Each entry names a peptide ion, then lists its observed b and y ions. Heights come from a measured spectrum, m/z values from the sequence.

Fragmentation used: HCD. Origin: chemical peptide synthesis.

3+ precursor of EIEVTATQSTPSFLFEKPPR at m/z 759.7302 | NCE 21
moz: 703.377; relInt: 33.3; ann: y12^2
moz: 817.930; relInt: 100.0; ann: y14^2
moz: 853.449; relInt: 66.7; ann: y15^2
moz: 903.973; relInt: 100.0; ann: y16^2
moz: 1018.028; relInt: 33.3; ann: y18^2

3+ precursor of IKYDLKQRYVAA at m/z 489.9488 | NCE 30
moz: 161.092; relInt: 22.0; ann: y2
moz: 242.186; relInt: 18.0; ann: b2
moz: 260.160; relInt: 1.0; ann: y3
moz: 405.250; relInt: 4.0; ann: b3
moz: 418.243; relInt: 11.0; ann: y7^2
moz: 445.261; relInt: 3.0; ann: b7^2
moz: 474.785; relInt: 41.0; ann: y8^2
moz: 520.277; relInt: 28.0; ann: b4
moz: 523.311; relInt: 2.0; ann: b8^2
moz: 532.298; relInt: 8.0; ann: y9^2
moz: 579.325; relInt: 9.0; ann: y5
moz: 604.843; relInt: 6.0; ann: b9^2
moz: 613.830; relInt: 100.0; ann: y10^2
moz: 633.361; relInt: 19.0; ann: b5
moz: 654.377; relInt: 14.0; ann: b10^2
moz: 677.878; relInt: 99.0; ann: y11^2
moz: 689.896; relInt: 13.0; ann: b11^2
moz: 707.383; relInt: 32.0; ann: y6
moz: 761.456; relInt: 2.0; ann: b6
moz: 835.478; relInt: 11.0; ann: y7
moz: 948.562; relInt: 5.0; ann: y8
moz: 1063.589; relInt: 7.0; ann: y9
moz: 1226.653; relInt: 3.0; ann: y10

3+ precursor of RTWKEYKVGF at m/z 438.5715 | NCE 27
moz: 166.086; relInt: 45.0; ann: y1
moz: 222.621; relInt: 2.0; ann: b3^2
moz: 223.108; relInt: 30.0; ann: y2
moz: 258.156; relInt: 17.0; ann: b2
moz: 286.669; relInt: 9.0; ann: b4^2
moz: 307.171; relInt: 3.0; ann: y5^2
moz: 322.176; relInt: 6.0; ann: y3
moz: 351.190; relInt: 48.0; ann: b5^2
moz: 371.692; relInt: 2.0; ann: y6^2
moz: 432.722; relInt: 7.0; ann: b6^2
moz: 435.740; relInt: 8.0; ann: y7^2
moz: 444.235; relInt: 100.0; ann: b3
moz: 450.271; relInt: 28.0; ann: y4
moz: 496.769; relInt: 25.0; ann: b7^2
moz: 528.779; relInt: 5.0; ann: y8^2
moz: 546.303; relInt: 26.0; ann: b8^2
moz: 572.330; relInt: 43.0; ann: b4
moz: 574.814; relInt: 33.0; ann: b9^2
moz: 579.303; relInt: 2.0; ann: y9^2
moz: 613.334; relInt: 58.0; ann: y5
moz: 701.373; relInt: 6.0; ann: b5
moz: 742.377; relInt: 43.0; ann: y6
moz: 864.436; relInt: 5.0; ann: b6
moz: 870.472; relInt: 5.0; ann: y7
moz: 992.531; relInt: 2.0; ann: b7

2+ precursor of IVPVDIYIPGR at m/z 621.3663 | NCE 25
moz: 213.160; relInt: 7.0; ann: b2
moz: 329.193; relInt: 6.0; ann: y3
moz: 442.277; relInt: 4.0; ann: y4
moz: 515.290; relInt: 100.0; ann: y9^2
moz: 564.824; relInt: 2.0; ann: y10^2
moz: 605.341; relInt: 11.0; ann: y5
moz: 718.425; relInt: 4.0; ann: y6
moz: 833.452; relInt: 19.0; ann: y7
moz: 932.520; relInt: 3.0; ann: y8
moz: 1029.573; relInt: 20.0; ann: y9

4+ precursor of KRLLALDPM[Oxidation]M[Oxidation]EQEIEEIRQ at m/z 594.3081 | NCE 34
moz: 147.076; relInt: 70.0; ann: y1
moz: 285.203; relInt: 2.0; ann: b2
moz: 291.708; relInt: 2.0; ann: b5^2
moz: 303.178; relInt: 17.0; ann: y2
moz: 348.250; relInt: 3.0; ann: b6^2
moz: 352.207; relInt: 7.0; ann: b9^3
moz: 394.219; relInt: 3.0; ann: y6^2
moz: 401.219; relInt: 6.0; ann: b10^3
moz: 405.763; relInt: 24.0; ann: b7^2
moz: 416.262; relInt: 33.0; ann: y3
moz: 444.233; relInt: 9.0; ann: b11^3
moz: 454.290; relInt: 8.0; ann: b8^2
moz: 486.920; relInt: 2.0; ann: b12^3
moz: 511.371; relInt: 5.0; ann: b4
moz: 527.807; relInt: 27.0; ann: b9^2
moz: 545.304; relInt: 47.0; ann: y4
moz: 582.409; relInt: 5.0; ann: b5
moz: 601.325; relInt: 16.0; ann: b10^2
moz: 665.846; relInt: 16.0; ann: b11^2
moz: 674.347; relInt: 100.0; ann: y5
moz: 695.493; relInt: 7.0; ann: b6
moz: 729.876; relInt: 13.0; ann: b12^2
moz: 787.431; relInt: 28.0; ann: y6
moz: 794.397; relInt: 18.0; ann: b13^2
moz: 810.520; relInt: 47.0; ann: b7
moz: 916.473; relInt: 17.0; ann: y7
moz: 1044.532; relInt: 5.0; ann: y8

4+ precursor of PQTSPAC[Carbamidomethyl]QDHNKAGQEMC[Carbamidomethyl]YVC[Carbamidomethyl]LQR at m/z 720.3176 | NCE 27
moz: 175.119; relInt: 21.2; ann: y1
moz: 226.119; relInt: 94.2; ann: b2
moz: 303.178; relInt: 13.5; ann: y2
moz: 327.166; relInt: 21.2; ann: b3
moz: 338.184; relInt: 9.6; ann: y5^2
moz: 414.198; relInt: 11.5; ann: b4
moz: 416.262; relInt: 21.2; ann: y3
moz: 499.731; relInt: 15.4; ann: y7^2
moz: 576.292; relInt: 92.3; ann: y4
moz: 582.288; relInt: 17.3; ann: b6
moz: 583.925; relInt: 19.2; ann: b16^3
moz: 627.605; relInt: 23.1; ann: b17^3
moz: 675.361; relInt: 90.4; ann: y5
moz: 680.949; relInt: 21.2; ann: b18^3
moz: 718.323; relInt: 7.7; ann: b13^2
moz: 735.303; relInt: 11.5; ann: b19^3
moz: 766.327; relInt: 9.6; ann: y18^3
moz: 768.326; relInt: 7.7; ann: b20^3
moz: 810.863; relInt: 7.7; ann: b15^2
moz: 821.879; relInt: 9.6; ann: y13^2
moz: 822.357; relInt: 51.9; ann: y20^3
moz: 838.424; relInt: 100.0; ann: y6
moz: 851.368; relInt: 36.5; ann: y21^3
moz: 875.384; relInt: 21.2; ann: b16^2
moz: 878.900; relInt: 9.6; ann: y14^2
moz: 885.051; relInt: 92.3; ann: y22^3
moz: 927.737; relInt: 7.7; ann: y23^3
moz: 940.904; relInt: 7.7; ann: b17^2
moz: 947.429; relInt: 9.6; ann: y15^2
moz: 998.455; relInt: 96.1; ann: y7
moz: 1020.920; relInt: 15.4; ann: b18^2
moz: 1129.495; relInt: 25.0; ann: y8
moz: 1233.032; relInt: 7.7; ann: y20^2
moz: 1258.538; relInt: 11.5; ann: y9

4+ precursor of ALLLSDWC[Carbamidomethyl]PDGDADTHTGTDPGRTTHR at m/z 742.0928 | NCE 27
moz: 175.119; relInt: 12.0; ann: y1
moz: 185.128; relInt: 39.0; ann: b2
moz: 243.137; relInt: 3.0; ann: y6^3
moz: 298.213; relInt: 49.0; ann: b3
moz: 411.297; relInt: 8.0; ann: b4
moz: 412.728; relInt: 93.0; ann: y7^2
moz: 413.226; relInt: 39.0; ann: y3
moz: 479.571; relInt: 1.0; ann: y13^3
moz: 498.329; relInt: 3.0; ann: b5
moz: 541.593; relInt: 3.0; ann: y15^3
moz: 549.276; relInt: 5.0; ann: y10^2
moz: 598.942; relInt: 2.0; ann: y17^3
moz: 599.800; relInt: 2.0; ann: y11^2
moz: 613.356; relInt: 4.0; ann: b6
moz: 668.329; relInt: 5.0; ann: y12^2
moz: 669.635; relInt: 39.0; ann: y19^3
moz: 718.853; relInt: 15.0; ann: y13^2
moz: 722.979; relInt: 38.0; ann: y20^3
moz: 776.367; relInt: 4.0; ann: y14^2
moz: 785.005; relInt: 3.0; ann: y21^3
moz: 799.435; relInt: 1.0; ann: b7
moz: 811.885; relInt: 11.0; ann: y15^2
moz: 823.348; relInt: 3.0; ann: y22^3
moz: 824.449; relInt: 28.0; ann: y7
moz: 852.358; relInt: 14.0; ann: y23^3
moz: 869.399; relInt: 4.0; ann: y16^2
moz: 890.053; relInt: 3.0; ann: y24^3
moz: 897.909; relInt: 17.0; ann: y17^2
moz: 955.423; relInt: 14.0; ann: y18^2
moz: 959.466; relInt: 3.0; ann: b8
moz: 1003.949; relInt: 100.0; ann: y19^2
moz: 1056.518; relInt: 2.0; ann: b9
moz: 1083.964; relInt: 15.0; ann: y20^2
moz: 1177.004; relInt: 2.0; ann: y21^2
moz: 1234.518; relInt: 1.0; ann: y22^2

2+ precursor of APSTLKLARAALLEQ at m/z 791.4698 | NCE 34
moz: 147.076; relInt: 71.0; ann: y1
moz: 169.097; relInt: 34.0; ann: b2
moz: 256.129; relInt: 14.0; ann: b3
moz: 276.119; relInt: 16.0; ann: y2
moz: 356.224; relInt: 5.0; ann: b7^2
moz: 357.177; relInt: 25.0; ann: b4
moz: 389.203; relInt: 8.0; ann: y3
moz: 469.793; relInt: 6.0; ann: b9^2
moz: 470.261; relInt: 17.0; ann: b5
moz: 502.287; relInt: 4.0; ann: y4
moz: 505.311; relInt: 17.0; ann: b10^2
moz: 540.830; relInt: 36.0; ann: b11^2
moz: 556.843; relInt: 4.0; ann: y10^2
moz: 597.372; relInt: 44.0; ann: b12^2
moz: 598.356; relInt: 10.0; ann: b6
moz: 613.385; relInt: 2.0; ann: y11^2
moz: 653.914; relInt: 28.0; ann: b13^2
moz: 663.909; relInt: 5.0; ann: y12^2
moz: 707.425; relInt: 6.0; ann: y13^2
moz: 711.440; relInt: 12.0; ann: b7
moz: 718.435; relInt: 33.0; ann: b14^2
moz: 755.951; relInt: 19.0; ann: y14^2
moz: 782.477; relInt: 20.0; ann: b8
moz: 800.462; relInt: 19.0; ann: y7
moz: 871.500; relInt: 55.0; ann: y8
moz: 938.578; relInt: 15.0; ann: b9
moz: 984.584; relInt: 100.0; ann: y9
moz: 1009.615; relInt: 8.0; ann: b10
moz: 1080.652; relInt: 18.0; ann: b11
moz: 1112.679; relInt: 100.0; ann: y10
moz: 1193.736; relInt: 27.0; ann: b12
moz: 1225.763; relInt: 41.0; ann: y11
moz: 1306.821; relInt: 22.0; ann: b13
moz: 1326.810; relInt: 21.0; ann: y12
moz: 1413.842; relInt: 45.0; ann: y13
moz: 1435.863; relInt: 22.0; ann: b14
moz: 1510.895; relInt: 4.0; ann: y14

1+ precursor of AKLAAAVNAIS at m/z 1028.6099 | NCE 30
moz: 200.139; relInt: 16.0; ann: b2
moz: 219.134; relInt: 2.0; ann: y2
moz: 313.223; relInt: 14.0; ann: b3
moz: 384.261; relInt: 39.0; ann: b4
moz: 455.298; relInt: 60.0; ann: b5
moz: 526.335; relInt: 89.0; ann: b6
moz: 625.403; relInt: 100.0; ann: b7
moz: 739.446; relInt: 43.0; ann: b8
moz: 810.483; relInt: 91.0; ann: b9
moz: 923.567; relInt: 64.0; ann: b10

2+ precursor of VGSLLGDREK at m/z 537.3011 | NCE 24
moz: 147.113; relInt: 6.0; ann: y1
moz: 157.097; relInt: 7.0; ann: b2
moz: 244.129; relInt: 19.0; ann: b3
moz: 276.155; relInt: 2.0; ann: y2
moz: 357.213; relInt: 15.0; ann: b4
moz: 359.198; relInt: 2.0; ann: y6^2
moz: 415.740; relInt: 13.0; ann: y7^2
moz: 432.257; relInt: 22.0; ann: y3
moz: 459.256; relInt: 45.0; ann: y8^2
moz: 464.248; relInt: 2.0; ann: b9^2
moz: 470.297; relInt: 19.0; ann: b5
moz: 487.767; relInt: 43.0; ann: y9^2
moz: 547.283; relInt: 10.0; ann: y4
moz: 604.305; relInt: 100.0; ann: y5
moz: 642.346; relInt: 12.0; ann: b7
moz: 717.389; relInt: 59.0; ann: y6
moz: 798.447; relInt: 2.0; ann: b8
moz: 830.473; relInt: 9.0; ann: y7
moz: 917.505; relInt: 8.0; ann: y8
moz: 927.489; relInt: 8.0; ann: b9
moz: 974.527; relInt: 11.0; ann: y9

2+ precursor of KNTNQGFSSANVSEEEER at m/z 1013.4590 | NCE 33
moz: 175.119; relInt: 100.0; ann: y1
moz: 243.145; relInt: 38.0; ann: b2
moz: 304.162; relInt: 85.0; ann: y2
moz: 344.193; relInt: 26.0; ann: b3
moz: 433.204; relInt: 40.0; ann: y3
moz: 458.236; relInt: 16.0; ann: b4
moz: 562.247; relInt: 49.0; ann: y4
moz: 586.294; relInt: 11.0; ann: b5
moz: 643.316; relInt: 4.0; ann: b6
moz: 691.289; relInt: 17.0; ann: y5
moz: 778.321; relInt: 77.0; ann: y6
moz: 877.390; relInt: 36.0; ann: y7
moz: 949.412; relInt: 4.0; ann: y17^2
moz: 991.433; relInt: 37.0; ann: y8

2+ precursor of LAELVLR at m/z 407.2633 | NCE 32
moz: 175.119; relInt: 26.0; ann: y1
moz: 185.128; relInt: 37.0; ann: b2
moz: 288.203; relInt: 14.0; ann: y2
moz: 314.171; relInt: 16.0; ann: b3
moz: 387.271; relInt: 23.0; ann: y3
moz: 500.355; relInt: 47.0; ann: y4
moz: 629.398; relInt: 100.0; ann: y5
moz: 700.435; relInt: 85.0; ann: y6

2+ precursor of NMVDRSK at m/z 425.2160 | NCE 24
moz: 147.113; relInt: 7.0; ann: y1
moz: 246.091; relInt: 31.0; ann: b2
moz: 345.159; relInt: 10.0; ann: b3
moz: 368.195; relInt: 29.0; ann: y6^2
moz: 390.246; relInt: 9.0; ann: y3
moz: 505.273; relInt: 30.0; ann: y4
moz: 604.341; relInt: 100.0; ann: y5
moz: 735.382; relInt: 9.0; ann: y6

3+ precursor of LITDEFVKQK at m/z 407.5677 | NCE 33
moz: 147.113; relInt: 60.0; ann: y1
moz: 227.175; relInt: 29.0; ann: b2
moz: 275.171; relInt: 65.0; ann: y2
moz: 325.205; relInt: 10.0; ann: y5^2
moz: 389.727; relInt: 16.0; ann: y6^2
moz: 403.266; relInt: 100.0; ann: y3
moz: 447.240; relInt: 29.0; ann: y7^2
moz: 497.764; relInt: 60.0; ann: y8^2
moz: 502.335; relInt: 75.0; ann: y4
moz: 554.306; relInt: 9.0; ann: y9^2
moz: 649.403; relInt: 96.0; ann: y5
moz: 778.446; relInt: 71.0; ann: y6
moz: 893.473; relInt: 68.0; ann: y7
moz: 994.520; relInt: 29.0; ann: y8